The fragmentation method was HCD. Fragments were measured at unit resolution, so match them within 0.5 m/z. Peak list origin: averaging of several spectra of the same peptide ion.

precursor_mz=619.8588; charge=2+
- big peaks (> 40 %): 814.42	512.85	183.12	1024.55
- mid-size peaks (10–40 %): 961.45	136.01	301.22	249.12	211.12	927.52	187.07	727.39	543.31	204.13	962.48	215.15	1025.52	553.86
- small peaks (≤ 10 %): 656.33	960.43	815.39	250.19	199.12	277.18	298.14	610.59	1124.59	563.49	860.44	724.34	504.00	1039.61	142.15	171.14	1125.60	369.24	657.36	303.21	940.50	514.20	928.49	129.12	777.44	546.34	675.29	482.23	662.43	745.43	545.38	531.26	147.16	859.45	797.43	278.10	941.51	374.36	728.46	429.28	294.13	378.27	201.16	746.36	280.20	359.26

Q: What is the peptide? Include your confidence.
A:
* ITPISALNQPGK (99%)

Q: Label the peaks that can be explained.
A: 147.16 is y1 | 204.13 is y2 | 301.22 is y3 | 429.28 is y4 | 543.31 is y5 | 656.33 is y6 | 727.39 is y7 | 814.42 is y8 | 927.52 is y9 | 1024.55 is y10 | 512.85 is y10++ | 563.49 is y11++ | 215.15 is b2 | 129.12 is y1-H2O | 797.43 is y8-NH3 | 294.13 is b3-H2O | 187.07 is a2 or y2-NH3 | 728.46 is y7 M+1 | 815.39 is y8 M+1 | 928.49 is y9 M+1 | 1025.52 is y10 M+1